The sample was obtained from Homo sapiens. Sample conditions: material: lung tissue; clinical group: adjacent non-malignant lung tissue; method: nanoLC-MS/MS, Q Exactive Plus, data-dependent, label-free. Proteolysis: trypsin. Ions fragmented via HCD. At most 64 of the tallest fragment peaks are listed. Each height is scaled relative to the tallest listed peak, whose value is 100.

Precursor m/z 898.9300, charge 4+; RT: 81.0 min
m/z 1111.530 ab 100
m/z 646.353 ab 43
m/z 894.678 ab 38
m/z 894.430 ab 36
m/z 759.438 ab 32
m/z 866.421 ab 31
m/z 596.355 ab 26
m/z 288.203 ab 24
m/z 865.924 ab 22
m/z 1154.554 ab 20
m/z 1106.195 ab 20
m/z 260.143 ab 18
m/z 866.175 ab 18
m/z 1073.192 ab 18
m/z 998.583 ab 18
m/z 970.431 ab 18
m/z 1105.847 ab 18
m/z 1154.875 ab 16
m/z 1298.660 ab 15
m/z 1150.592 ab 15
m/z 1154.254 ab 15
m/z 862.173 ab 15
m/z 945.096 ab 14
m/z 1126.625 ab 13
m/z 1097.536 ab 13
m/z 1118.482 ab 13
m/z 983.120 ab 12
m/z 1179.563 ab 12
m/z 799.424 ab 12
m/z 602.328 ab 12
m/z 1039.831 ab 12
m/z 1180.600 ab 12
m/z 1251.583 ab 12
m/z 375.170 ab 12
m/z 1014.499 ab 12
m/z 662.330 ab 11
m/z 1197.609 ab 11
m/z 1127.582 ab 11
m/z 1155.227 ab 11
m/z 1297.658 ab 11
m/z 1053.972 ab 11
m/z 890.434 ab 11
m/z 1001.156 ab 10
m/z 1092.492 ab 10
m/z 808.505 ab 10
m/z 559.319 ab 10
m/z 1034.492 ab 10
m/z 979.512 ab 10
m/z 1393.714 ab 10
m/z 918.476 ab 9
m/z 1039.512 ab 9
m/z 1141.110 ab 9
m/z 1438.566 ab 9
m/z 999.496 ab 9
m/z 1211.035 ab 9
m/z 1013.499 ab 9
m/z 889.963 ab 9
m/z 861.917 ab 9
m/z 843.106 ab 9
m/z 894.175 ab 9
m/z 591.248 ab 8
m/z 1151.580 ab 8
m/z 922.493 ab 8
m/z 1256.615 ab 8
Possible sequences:
  MKDTDSEEEIREAFRVFDKDGNGYISAAELR isolated at M+1	strong
Elemental formula: C153H239N43O55S | Calculated mass: 3590.6947 Da | Bonds covered: 14 of 30 | Precursor neutral mass: 3591.691 Da (M+1 peak)
Marked peaks:
| m/z | ion |
|---|---|
| 1111.530 | y_29³⁺ |
| 646.353 | y_6 |
| 894.678 | precursor-NH3⁴⁺ isotope |
| 894.430 | precursor-NH3⁴⁺ |
| 759.438 | y_7 |
| 866.421 | y_30⁴⁺ 2nd isotope |
| 288.203 | y_2 |
| 865.924 | y_30⁴⁺ |
| 260.143 | b_2 |
| 866.175 | y_30⁴⁺ isotope |
| 1073.192 | y_28³⁺ |
| 1150.592 | y_11 |
| 945.096 | b_24³⁺ |
| 375.170 | b_3 |
| 1001.156 | y_26³⁺ |
| 559.319 | y_5 |
| 979.512 | y_9 |
| 1393.714 | y_13 |
| 1039.512 | y_27³⁺ |
| 843.106 | y_22³⁺ |
| 894.175 | precursor-H2O⁴⁺ |
| 591.248 | b_5 |
| 922.493 | y_8 |